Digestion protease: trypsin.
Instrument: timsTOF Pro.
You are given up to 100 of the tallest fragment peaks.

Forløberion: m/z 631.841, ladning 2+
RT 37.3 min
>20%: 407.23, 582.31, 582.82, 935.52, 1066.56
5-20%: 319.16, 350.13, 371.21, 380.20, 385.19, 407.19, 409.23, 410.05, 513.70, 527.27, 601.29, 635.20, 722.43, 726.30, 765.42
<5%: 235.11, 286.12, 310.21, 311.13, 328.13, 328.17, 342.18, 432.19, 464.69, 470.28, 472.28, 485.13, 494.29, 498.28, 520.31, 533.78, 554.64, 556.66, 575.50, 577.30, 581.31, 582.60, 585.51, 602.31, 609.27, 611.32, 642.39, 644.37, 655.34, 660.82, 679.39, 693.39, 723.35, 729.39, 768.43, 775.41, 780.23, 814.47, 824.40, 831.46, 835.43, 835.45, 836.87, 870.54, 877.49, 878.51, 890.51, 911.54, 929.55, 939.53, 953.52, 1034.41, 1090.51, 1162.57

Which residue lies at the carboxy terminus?
Lysine, i.e. K.

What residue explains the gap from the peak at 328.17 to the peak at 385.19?
The step is 57.02; glycine (G) has residue mass 57.02 and matches it.

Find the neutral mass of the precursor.
1261.667 Da, the result of (m/z minus 1.00728) times 2.

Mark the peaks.
407.23: y3, 520.31: y4, 765.42: y7, 878.51: y8, 935.52: y9, 1066.56: y10, 533.78: y10++, 582.31: y11++, 328.17: b3, 385.19: b4, 498.28: b5, 953.52: b10, 286.12: PMG internal

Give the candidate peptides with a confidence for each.
VPMGLSSALPYK
Posterior probability: 99%
Close rivals: n/a

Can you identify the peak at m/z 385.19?
The signal at m/z 385.19 is annotated b4: the first 4 residues (VPMG), charge 1+.